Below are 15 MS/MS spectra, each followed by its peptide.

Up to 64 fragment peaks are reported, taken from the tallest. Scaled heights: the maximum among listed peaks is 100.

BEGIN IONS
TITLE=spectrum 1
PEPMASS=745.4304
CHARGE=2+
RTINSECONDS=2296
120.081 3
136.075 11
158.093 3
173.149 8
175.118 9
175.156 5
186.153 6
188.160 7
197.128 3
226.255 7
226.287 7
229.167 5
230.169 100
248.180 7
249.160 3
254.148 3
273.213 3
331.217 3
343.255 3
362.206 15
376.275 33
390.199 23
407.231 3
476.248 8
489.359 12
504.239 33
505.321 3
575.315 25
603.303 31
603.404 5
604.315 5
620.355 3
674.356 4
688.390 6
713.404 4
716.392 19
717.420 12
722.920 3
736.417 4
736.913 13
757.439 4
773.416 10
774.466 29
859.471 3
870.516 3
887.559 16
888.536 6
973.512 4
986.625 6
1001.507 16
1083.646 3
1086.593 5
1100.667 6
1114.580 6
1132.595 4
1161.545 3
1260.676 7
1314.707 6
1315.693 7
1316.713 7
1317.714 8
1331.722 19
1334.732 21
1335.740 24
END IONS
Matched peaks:
376.28  y1
489.36  y2
603.40  y3
774.47  y5
887.56  y6
986.63  y7
1100.67  y8
390.20  b1
504.24  b2
603.30  b3
716.39  b4
773.42  b5
1001.51  b7
1114.58  b8
757.44  y5-NH3
870.52  y6-NH3
1083.65  y8-NH3
362.21  a1
476.25  a2
575.32  a3
973.51  a7
1086.59  a8
736.42  p-H2O²⁺
736.91  p-NH3²⁺
230.17  cleaved tag
Match: [+229.1629]-C[+57.0215]NVLGNNLK[+229.1629] - 0.99
Chemical formula: C58[13C]8H114N16[15N]2O18S; Matched intensity: 62%; Order not shown by the fragments: none

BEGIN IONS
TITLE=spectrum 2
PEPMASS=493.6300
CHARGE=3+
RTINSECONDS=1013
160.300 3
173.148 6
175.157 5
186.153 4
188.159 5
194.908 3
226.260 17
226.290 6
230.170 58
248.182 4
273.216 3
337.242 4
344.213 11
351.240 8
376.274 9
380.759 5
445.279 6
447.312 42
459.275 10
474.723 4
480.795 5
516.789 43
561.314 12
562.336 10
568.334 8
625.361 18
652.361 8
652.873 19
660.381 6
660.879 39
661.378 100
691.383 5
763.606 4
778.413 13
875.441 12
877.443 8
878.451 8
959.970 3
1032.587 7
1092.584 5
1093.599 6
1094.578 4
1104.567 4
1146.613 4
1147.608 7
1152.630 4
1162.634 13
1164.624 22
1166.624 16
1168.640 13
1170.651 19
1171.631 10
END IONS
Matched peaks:
376.27  y1
447.31  y2
562.34  y3
691.38  y4
778.41  y5
568.33  y6²⁺
344.21  b1
351.24  b2²⁺
459.28  b4²⁺
516.79  b5²⁺
230.17  cleaved tag
Match: [+229.1629]-NK[+229.1629]SEDAK[+229.1629] - 0.99
Chemical formula: C55[13C]12H114N13[15N]3O20; Matched intensity: 32%; Order not shown by the fragments: none

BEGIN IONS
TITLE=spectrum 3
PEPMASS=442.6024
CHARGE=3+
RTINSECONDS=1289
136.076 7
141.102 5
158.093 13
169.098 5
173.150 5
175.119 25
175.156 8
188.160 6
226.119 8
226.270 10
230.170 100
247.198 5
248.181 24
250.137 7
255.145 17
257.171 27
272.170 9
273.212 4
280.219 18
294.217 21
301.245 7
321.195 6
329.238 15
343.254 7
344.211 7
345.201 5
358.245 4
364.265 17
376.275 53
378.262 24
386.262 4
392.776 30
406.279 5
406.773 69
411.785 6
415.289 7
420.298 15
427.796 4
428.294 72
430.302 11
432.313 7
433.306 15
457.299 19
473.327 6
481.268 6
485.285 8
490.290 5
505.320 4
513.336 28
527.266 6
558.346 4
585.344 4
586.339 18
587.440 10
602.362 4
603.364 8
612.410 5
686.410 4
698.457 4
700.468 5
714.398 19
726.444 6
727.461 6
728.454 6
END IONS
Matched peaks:
376.28  y1
513.34  y2
257.17  y2²⁺
612.41  y3
329.24  b1
457.30  b2
586.34  b3
714.40  b4
301.25  a1
558.35  a3
230.17  cleaved tag
Match: [+229.1629]-VQEQVHK[+229.1629] - 0.95
Chemical formula: C53[13C]8H102N14[15N]2O16; Matched intensity: 33%; Order not shown by the fragments: none

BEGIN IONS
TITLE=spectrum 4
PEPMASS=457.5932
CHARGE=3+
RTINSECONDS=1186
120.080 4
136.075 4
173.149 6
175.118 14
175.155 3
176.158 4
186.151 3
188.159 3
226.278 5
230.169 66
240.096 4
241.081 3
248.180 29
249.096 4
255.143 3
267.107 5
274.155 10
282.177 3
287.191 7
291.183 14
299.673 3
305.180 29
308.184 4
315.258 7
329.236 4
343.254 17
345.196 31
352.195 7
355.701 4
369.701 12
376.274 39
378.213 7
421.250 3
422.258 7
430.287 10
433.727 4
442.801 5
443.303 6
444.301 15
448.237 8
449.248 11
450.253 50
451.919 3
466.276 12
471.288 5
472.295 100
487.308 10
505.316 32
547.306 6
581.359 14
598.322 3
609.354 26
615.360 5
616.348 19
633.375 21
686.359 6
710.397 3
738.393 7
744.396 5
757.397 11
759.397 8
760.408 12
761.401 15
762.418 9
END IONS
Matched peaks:
376.27  y1
505.32  y2
633.38  y3
762.42  y4
343.25  b1
472.30  b2
609.35  b3
305.18  b3²⁺
738.39  b4
369.70  b4²⁺
433.73  b5²⁺
487.31  y2-H2O
615.36  y3-H2O
616.35  y3-NH3
308.18  y3-H2O²⁺
315.26  a1
444.30  a2
581.36  a3
710.40  a4
451.92  p-NH3³⁺
249.10  internal EH-H2O
267.11  internal EH
230.17  cleaved tag
Match: [+229.1629]-LEHEQEK[+229.1629] - 0.99
Chemical formula: C54[13C]8H101N13[15N]2O19; Matched intensity: 56%; Order not shown by the fragments: none

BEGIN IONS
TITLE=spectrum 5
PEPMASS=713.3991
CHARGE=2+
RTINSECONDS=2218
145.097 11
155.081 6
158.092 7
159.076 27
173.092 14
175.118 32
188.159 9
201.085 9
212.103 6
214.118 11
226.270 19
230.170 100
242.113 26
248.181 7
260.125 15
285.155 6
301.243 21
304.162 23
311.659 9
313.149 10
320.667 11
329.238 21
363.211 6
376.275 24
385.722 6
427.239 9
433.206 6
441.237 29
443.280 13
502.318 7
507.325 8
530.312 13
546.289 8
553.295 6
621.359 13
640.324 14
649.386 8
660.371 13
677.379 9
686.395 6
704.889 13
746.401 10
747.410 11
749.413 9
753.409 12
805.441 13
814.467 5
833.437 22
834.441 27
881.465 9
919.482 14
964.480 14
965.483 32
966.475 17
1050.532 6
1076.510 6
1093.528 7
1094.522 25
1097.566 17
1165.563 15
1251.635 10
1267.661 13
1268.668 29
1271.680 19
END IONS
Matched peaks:
376.28  y1
621.36  y3
749.41  y4
1097.57  y7
329.24  b1
443.28  b2
530.31  b3
677.38  b4
805.44  b5
919.48  b6
1050.53  b7
301.24  a1
502.32  a3
649.39  a4
704.89  p-NH3²⁺
230.17  cleaved tag
Match: [+229.1629]-VNSFQNMK[+229.1629] - 0.99
Chemical formula: C57[13C]8H106N14[15N]2O17S; Matched intensity: 32%; Order not shown by the fragments: none

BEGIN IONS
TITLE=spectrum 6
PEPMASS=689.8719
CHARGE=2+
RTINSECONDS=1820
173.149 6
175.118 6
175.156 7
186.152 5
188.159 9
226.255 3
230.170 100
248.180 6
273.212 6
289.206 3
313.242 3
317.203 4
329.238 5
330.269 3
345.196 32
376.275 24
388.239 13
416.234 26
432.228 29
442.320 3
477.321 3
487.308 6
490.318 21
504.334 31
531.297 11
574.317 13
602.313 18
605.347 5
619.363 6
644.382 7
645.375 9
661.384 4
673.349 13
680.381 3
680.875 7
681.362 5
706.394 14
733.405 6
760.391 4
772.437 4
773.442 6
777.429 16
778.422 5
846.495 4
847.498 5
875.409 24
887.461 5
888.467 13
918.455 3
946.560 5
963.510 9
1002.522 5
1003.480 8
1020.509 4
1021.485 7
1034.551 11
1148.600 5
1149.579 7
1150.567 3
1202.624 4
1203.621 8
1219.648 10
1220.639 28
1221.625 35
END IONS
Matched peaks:
376.28  y1
504.33  y2
619.36  y3
706.39  y4
777.43  y5
963.51  y6
1034.55  y7
345.20  b1
416.23  b2
602.31  b3
673.35  b4
875.41  b6
487.31  y2-NH3
317.20  a1
388.24  a2
574.32  a3
681.36  p-NH3²⁺
230.17  cleaved tag
Match: [+229.1629]-DAWASDQK[+229.1629] - 0.99
Chemical formula: C55[13C]8H97N13[15N]2O19; Matched intensity: 51%; Order not shown by the fragments: none

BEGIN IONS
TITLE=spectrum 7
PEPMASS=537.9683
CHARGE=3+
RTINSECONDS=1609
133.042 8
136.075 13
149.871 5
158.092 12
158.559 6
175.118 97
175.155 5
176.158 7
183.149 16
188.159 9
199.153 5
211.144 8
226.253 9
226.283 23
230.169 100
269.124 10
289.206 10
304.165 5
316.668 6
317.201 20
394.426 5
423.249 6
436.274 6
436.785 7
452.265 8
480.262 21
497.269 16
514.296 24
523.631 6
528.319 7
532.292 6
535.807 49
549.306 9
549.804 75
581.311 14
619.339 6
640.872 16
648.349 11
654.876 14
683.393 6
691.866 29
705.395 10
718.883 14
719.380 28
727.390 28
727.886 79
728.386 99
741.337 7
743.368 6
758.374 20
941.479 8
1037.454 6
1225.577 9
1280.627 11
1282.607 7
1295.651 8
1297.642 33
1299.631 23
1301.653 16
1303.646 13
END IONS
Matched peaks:
175.12  y1
304.17  y2
514.30  y4
436.27  y5²⁺
648.35  y8²⁺
317.20  b1
480.26  b2
581.31  b3
741.34  b4
549.80  b5²⁺
654.88  b7²⁺
719.38  b8²⁺
158.09  y1-NH3
497.27  y4-NH3
289.21  a1
452.27  a2
532.29  p-NH3³⁺
619.34  internal TC[+57.0215]K[+229.1629]
133.04  imm(C(cam))
136.08  imm(Y)
230.17  cleaved tag
Match: [+229.1629]-SYTC[+57.0215]K[+229.1629]PLER - 0.99
Chemical formula: C65[13C]8H120N16[15N]2O20S; Matched intensity: 44%; Order not shown by the fragments: P6-L7

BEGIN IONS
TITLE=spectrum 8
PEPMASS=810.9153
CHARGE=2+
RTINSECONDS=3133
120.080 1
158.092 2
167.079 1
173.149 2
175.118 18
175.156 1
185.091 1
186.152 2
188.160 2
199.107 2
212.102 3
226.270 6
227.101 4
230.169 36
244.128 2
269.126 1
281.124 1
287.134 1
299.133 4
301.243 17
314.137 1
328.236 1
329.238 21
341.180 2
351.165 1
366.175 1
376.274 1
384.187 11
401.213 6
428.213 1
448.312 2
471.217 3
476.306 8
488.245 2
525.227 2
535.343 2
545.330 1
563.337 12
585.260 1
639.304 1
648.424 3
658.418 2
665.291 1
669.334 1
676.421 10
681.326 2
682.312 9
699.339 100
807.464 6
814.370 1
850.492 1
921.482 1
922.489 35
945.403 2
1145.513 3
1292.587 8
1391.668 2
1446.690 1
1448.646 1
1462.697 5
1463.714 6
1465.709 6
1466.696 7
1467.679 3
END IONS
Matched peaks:
175.12  y1
401.21  y3
488.25  y4
699.34  y6
814.37  y7
945.40  y8
1145.51  y10
1292.59  y11
329.24  b1
476.31  b2
563.34  b3
676.42  b4
807.46  b5
922.49  b6
158.09  y1-NH3
287.13  y2-NH3
384.19  y3-NH3
471.22  y4-NH3
585.26  y5-NH3
681.33  y6-H2O
682.31  y6-NH3
545.33  b3-H2O
301.24  a1
448.31  a2
535.34  a3
648.42  a4
167.08  internal SP-H2O
185.09  internal SP
199.11  internal PE-CO
212.10  internal PN
227.10  internal PE
281.12  internal PNS-H2O
299.13  internal PNS
525.23  internal PNSPE
120.08  imm(F)
230.17  cleaved tag
Match: [+229.1629]-VFSLMDPNSPER - 0.99
Chemical formula: C68[13C]4H114N17[15N]O22S; Matched intensity: 84%; Order not shown by the fragments: P7-N8, P10-E11

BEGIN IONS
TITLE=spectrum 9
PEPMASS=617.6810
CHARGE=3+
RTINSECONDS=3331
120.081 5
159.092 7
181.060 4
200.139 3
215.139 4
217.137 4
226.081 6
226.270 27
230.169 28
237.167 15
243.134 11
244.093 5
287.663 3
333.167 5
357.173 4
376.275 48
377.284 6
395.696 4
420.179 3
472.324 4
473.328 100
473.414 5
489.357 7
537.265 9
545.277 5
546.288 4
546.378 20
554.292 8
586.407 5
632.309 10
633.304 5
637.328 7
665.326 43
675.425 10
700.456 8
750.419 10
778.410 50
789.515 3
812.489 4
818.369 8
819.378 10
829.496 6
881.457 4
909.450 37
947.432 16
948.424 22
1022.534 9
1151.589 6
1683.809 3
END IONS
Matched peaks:
376.28  y1
473.33  y2
237.17  y2²⁺
586.41  y3
700.46  y4
829.50  y5
537.27  b2
665.33  b3
778.41  b4
909.45  b5
1022.53  b6
637.33  a3
750.42  a4
881.46  a5
215.14  internal IE-CO
226.08  internal EN-H2O
243.13  internal IE
244.09  internal EN
357.17  internal IEN
120.08  imm(F)
230.17  cleaved tag
Match: [+229.1629]-FC[+57.0215]QLMIENLPK[+229.1629] - 0.99
Chemical formula: C78[13C]8H141N17[15N]2O21S2; Matched intensity: 66%; Order not shown by the fragments: F1-C2

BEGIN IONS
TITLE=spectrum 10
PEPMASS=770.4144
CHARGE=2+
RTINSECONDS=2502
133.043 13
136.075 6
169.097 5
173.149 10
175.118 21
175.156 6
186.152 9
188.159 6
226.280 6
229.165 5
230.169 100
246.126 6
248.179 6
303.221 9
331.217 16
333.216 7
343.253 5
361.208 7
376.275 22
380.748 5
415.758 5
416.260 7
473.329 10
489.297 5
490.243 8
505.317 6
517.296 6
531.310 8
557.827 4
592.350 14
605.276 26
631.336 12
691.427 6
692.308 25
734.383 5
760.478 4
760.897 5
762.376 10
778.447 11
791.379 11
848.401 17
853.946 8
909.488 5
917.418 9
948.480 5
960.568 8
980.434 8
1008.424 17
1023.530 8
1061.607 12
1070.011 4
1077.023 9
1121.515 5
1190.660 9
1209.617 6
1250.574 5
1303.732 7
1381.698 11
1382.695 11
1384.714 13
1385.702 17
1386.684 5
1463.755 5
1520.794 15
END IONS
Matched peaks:
376.28  y1
505.32  y2
592.35  y3
778.45  y5
909.49  y6
1023.53  y7
1209.62  y8
331.22  b1
517.30  b2
631.34  b3
762.38  b4
948.48  b6
303.22  a1
489.30  a2
734.38  a4
230.17  cleaved tag
Match: [+229.1629]-TWNMSVSEK[+229.1629] - 0.99
Chemical formula: C62[13C]8H112N14[15N]2O20S; Matched intensity: 35%; Order not shown by the fragments: S5-V6

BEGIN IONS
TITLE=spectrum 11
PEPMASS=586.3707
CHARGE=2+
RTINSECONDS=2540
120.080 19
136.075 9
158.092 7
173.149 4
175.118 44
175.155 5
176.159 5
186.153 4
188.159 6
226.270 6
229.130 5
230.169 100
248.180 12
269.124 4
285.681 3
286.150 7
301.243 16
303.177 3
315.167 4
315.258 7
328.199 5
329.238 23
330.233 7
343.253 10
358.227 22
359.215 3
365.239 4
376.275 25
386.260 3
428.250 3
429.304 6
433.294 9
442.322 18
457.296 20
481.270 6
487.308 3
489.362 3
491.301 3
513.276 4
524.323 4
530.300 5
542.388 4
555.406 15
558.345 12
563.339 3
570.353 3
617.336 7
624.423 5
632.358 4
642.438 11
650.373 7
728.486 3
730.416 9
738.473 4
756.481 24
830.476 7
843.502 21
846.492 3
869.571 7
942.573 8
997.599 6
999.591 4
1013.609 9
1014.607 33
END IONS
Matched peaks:
175.12  y1
303.18  y2
530.30  y4
617.34  y5
730.42  y6
843.50  y7
329.24  b1
442.32  b2
555.41  b3
642.44  b4
756.48  b5
869.57  b6
158.09  y1-NH3
286.15  y2-NH3
513.28  y4-NH3
624.42  b4-H2O
738.47  b5-H2O
301.24  a1
728.49  a5
315.17  internal LSN
428.25  internal LLSN
230.17  cleaved tag
Match: [+229.1629]-VLLSNLQR - 0.99
Chemical formula: C49[13C]4H95N14[15N]O14; Matched intensity: 51%; Order not shown by the fragments: none

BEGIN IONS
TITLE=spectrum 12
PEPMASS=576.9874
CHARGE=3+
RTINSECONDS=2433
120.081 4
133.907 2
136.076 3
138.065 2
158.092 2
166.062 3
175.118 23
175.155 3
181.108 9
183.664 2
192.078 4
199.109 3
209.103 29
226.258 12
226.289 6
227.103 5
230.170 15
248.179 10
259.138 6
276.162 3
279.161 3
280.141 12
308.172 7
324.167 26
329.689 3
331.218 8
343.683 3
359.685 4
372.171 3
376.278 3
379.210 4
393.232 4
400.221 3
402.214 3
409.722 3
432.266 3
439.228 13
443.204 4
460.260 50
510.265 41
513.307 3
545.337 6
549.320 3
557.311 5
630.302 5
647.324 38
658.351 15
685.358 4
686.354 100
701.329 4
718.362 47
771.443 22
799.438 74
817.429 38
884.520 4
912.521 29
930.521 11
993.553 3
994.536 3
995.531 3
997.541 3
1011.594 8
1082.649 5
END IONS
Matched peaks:
175.12  y1
276.16  y2
439.23  y3
510.27  y4
647.32  y5
324.17  y5²⁺
718.36  y6
359.69  y6²⁺
817.43  y7
930.52  y8
331.22  b1
460.26  b2
557.31  b3
686.35  b4
799.44  b5
912.52  b6
1011.59  b7
158.09  y1-NH3
259.14  y2-NH3
630.30  y5-NH3
701.33  y6-NH3
432.27  a2
771.44  a5
181.11  internal AH-CO
199.11  internal EP-CO
209.10  internal AH
227.10  internal EP
280.14  internal AHA
308.17  internal VAH
379.21  internal VAHA
443.20  internal AHAY
136.08  imm(Y)
230.17  cleaved tag
Match: [+229.1629]-TEPELLVAHAYTR - 0.99
Chemical formula: C75[13C]4H126N19[15N]O23; Matched intensity: 83%; Order not shown by the fragments: none

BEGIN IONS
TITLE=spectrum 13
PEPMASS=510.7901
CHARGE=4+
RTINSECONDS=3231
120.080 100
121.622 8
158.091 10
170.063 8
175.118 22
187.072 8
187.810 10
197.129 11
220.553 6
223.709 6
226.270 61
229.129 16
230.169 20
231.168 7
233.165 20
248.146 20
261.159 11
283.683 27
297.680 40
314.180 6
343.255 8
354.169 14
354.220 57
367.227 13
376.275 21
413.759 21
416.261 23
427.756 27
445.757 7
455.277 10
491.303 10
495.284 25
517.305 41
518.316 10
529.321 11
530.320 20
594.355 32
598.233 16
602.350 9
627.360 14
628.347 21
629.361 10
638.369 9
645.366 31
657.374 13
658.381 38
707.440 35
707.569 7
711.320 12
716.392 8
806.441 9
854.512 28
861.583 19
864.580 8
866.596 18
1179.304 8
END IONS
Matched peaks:
175.12  y1
416.26  y4
517.31  y5
645.37  y6
367.23  b1
495.28  b2
248.15  b2²⁺
594.36  b3
297.68  b3²⁺
707.44  b4
354.22  b4²⁺
854.51  b5
427.76  b5²⁺
158.09  y1-NH3
229.13  y2-NH3
627.36  y6-H2O
628.35  y6-NH3
314.18  y6-H2O²⁺
187.07  internal AD
233.17  internal LF-CO
261.16  internal LF
120.08  imm(F)
230.17  cleaved tag
Match: [+229.1629]-HQVLFIADEIQTGLAR - 0.99
Chemical formula: C89[13C]4H151N24[15N]O26; Matched intensity: 57%; Order not shown by the fragments: I6-I10, G13-A15

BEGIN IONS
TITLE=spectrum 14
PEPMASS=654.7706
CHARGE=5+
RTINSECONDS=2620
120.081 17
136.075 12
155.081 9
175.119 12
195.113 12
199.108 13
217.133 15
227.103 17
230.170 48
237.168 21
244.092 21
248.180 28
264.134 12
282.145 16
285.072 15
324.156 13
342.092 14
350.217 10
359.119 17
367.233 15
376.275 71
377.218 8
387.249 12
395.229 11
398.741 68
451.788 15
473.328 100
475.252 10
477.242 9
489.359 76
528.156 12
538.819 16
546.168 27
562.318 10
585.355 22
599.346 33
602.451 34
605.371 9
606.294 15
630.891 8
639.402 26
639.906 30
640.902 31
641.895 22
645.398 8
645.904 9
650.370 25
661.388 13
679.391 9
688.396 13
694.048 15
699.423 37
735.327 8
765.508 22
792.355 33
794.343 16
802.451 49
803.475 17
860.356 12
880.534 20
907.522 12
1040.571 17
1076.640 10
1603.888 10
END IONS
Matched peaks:
376.28  y1
473.33  y2
237.17  y2²⁺
699.42  y4
350.22  y4²⁺
398.74  y5²⁺
387.25  b3²⁺
1076.64  b6
538.82  b6²⁺
688.40  b9²⁺
1603.89  b11
802.45  b11²⁺
907.52  b13²⁺
1040.57  b15²⁺
694.05  b15³⁺
679.39  b9-H2O²⁺
264.13  internal PPS-H2O
282.15  internal PPS
324.16  internal EPP
395.23  internal PPSL
477.24  internal PIHE
230.17  cleaved tag
Match: [+229.1629]-K[+229.1629]ADTTTPTTIDPIHEPPSLPPEPK[+229.1629] - 0.90
Chemical formula: C139[13C]12H244N31[15N]3O45; Matched intensity: 42%; Order not shown by the fragments: K1-D3, P7-T9, I10-D11, P12-I13, H14-E15, P16-L19, P21-E22

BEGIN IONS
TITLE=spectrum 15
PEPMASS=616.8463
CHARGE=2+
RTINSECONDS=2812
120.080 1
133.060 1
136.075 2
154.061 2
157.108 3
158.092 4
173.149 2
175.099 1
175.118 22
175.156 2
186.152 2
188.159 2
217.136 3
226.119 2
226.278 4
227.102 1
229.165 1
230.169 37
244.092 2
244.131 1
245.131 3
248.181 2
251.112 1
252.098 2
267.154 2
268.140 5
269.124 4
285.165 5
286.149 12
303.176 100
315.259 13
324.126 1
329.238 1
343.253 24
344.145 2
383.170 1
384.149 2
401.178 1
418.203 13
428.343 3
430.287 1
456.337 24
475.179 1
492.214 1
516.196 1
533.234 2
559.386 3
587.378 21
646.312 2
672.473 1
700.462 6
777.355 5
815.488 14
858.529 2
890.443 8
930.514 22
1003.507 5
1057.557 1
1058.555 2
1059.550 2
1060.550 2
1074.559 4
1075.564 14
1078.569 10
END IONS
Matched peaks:
175.12  y1
303.18  y2
418.20  y3
533.23  y4
646.31  y5
777.36  y6
890.44  y7
343.25  b1
456.34  b2
587.38  b3
700.46  b4
815.49  b5
930.51  b6
157.11  y1-H2O
158.09  y1-NH3
285.17  y2-H2O
286.15  y2-NH3
401.18  y3-NH3
315.26  a1
428.34  a2
559.39  a3
217.14  internal LM-CO
244.09  internal DQ
245.13  internal LM
344.15  internal LDD
230.17  cleaved tag
Match: [+229.1629]-LLMLDDQR - 0.99
Chemical formula: C50[13C]4H94N13[15N]O16S; Matched intensity: 79%; Order not shown by the fragments: none

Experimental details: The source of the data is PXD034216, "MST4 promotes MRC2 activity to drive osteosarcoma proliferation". Sample species: Homo sapiens. Conditions of this sample: strain: SaOS-2; material: osteosarcoma cells; tmt mix: MST4 overexpression and empty vector control, three replicates each. Digestion was done with trypsin. Instrument: Orbitrap Fusion, HCD.